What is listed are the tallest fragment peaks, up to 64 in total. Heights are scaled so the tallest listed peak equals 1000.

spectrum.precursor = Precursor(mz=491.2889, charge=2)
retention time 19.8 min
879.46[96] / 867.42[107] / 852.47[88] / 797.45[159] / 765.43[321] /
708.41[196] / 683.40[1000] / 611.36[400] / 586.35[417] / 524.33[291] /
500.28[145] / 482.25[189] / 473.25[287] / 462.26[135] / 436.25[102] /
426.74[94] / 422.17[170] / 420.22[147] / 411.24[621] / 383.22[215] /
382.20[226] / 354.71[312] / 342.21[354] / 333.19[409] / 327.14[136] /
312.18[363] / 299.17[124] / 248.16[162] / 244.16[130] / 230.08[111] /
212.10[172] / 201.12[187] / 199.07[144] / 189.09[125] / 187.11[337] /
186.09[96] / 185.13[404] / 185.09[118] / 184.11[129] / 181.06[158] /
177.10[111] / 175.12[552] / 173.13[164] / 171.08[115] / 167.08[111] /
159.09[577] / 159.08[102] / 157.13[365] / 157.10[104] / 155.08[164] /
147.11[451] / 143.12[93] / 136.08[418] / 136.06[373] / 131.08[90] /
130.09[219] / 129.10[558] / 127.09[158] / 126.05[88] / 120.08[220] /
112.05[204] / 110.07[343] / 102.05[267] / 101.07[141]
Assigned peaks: 147.11 y1 +K | 248.16 y2 +T | 586.35 y5 +PLQ | 683.40 y6 +P | 342.21 y6++ | 797.45 y7 +N | 185.13 b2 +LA | 299.17 b3 +N | 129.10 y1-H2O | 130.09 y1-NH3 | 157.13 a2 | 436.25 PPLQ internal | 101.07 immonium Q
Likeliest peptide: LANPPLQTK
Reliability: secure, 98%
Mass error: -2.3 ppm; Matched intensity: 29%; Bonds covered: 5 of 8; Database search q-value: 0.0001; Neutral mass: 980.563 Da

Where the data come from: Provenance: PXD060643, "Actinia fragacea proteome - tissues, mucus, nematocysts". The sample is from Actinia fragacea. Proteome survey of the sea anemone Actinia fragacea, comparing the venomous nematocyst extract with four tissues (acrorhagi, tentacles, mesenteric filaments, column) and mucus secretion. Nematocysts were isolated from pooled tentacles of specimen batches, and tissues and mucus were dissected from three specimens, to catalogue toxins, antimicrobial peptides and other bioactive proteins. Conditions of this sample: extract: SDT buffer protein extract, trypsin digest. Proteins were cut into peptides with trypsin. Instrument and fragmentation method: Q Exactive HF, HCD.